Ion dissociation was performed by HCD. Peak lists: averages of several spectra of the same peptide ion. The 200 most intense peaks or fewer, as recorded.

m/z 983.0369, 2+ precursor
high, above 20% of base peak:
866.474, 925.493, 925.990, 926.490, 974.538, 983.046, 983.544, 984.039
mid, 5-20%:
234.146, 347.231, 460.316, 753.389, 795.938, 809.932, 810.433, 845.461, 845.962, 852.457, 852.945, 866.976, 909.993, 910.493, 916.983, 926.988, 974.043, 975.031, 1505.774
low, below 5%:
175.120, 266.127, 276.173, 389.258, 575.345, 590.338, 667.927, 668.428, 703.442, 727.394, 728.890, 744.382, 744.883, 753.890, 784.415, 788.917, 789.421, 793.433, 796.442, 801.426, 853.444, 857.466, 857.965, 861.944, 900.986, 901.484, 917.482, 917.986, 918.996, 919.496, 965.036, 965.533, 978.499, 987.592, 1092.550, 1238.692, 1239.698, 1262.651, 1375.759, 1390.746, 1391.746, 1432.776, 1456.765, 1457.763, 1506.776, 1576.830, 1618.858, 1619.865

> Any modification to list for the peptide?
Nope.

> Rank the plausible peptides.
FKLGSGHGGHNGLKDIISK
ID confidence: 99%
Lower-ranked matches: none close

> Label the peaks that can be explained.
234.15 = y2 | 276.17 = b2 | 347.23 = y3 | 389.26 = b3 | 460.32 = y4 | 575.35 = y5 | 590.34 = b6 | 703.44 = y6 | 727.39 = b7 | 744.38 = b15-H2O 2+ | 744.88 = b15-H2O 2+ isotope | 753.39 = b15 2+ | 753.89 = b15 2+ isotope | 784.42 = b8 | 788.92 = y16 2+ | 789.42 = y16 2+ isotope | 801.43 = b16-NH3 2+ | 809.93 = b16 2+ | 810.43 = b16 2+ isotope | 845.46 = y17 2+ | 845.96 = y17 2+ isotope | 857.47 = b17-H2O 2+ | 857.97 = b17-NH3 2+ | 866.47 = b17 2+ | 866.98 = b17 2+ isotope | 900.99 = b18-H2O 2+ | 901.48 = b18-H2O 2+ isotope | 909.99 = b18 2+ | 910.49 = b18 2+ isotope | 974.04 = parent-H2O 2+ | 974.54 = parent-H2O 2+ isotope | 975.03 = parent-H2O 2+ 2nd isotope | 978.50 = b10 | 983.05 = parent 2+ | 983.54 = parent 2+ isotope | 984.04 = parent 2+ 2nd isotope | 987.59 = y9 | 1092.55 = b11 | 1238.69 = y12 | 1239.70 = y12 isotope | 1262.65 = b13 | 1375.76 = y13 | 1390.75 = b14 | 1391.75 = b14 isotope | 1432.78 = y14 | 1505.77 = b15 | 1506.78 = b15 isotope | 1576.83 = y16 | 1618.86 = b16 | 1619.87 = b16 isotope

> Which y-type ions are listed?
y2, y3, y4, y5, y6, y9, y12, y13, y14, y16 and y17.

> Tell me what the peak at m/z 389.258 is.
Ion: b3. m/z: 389.258. Corresponds to the first 3 residues (FKL), charge 1+.

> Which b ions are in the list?
b2, b3, b6, b7, b8, b10, b11, b13, b14, b15, b16, b17 and b18.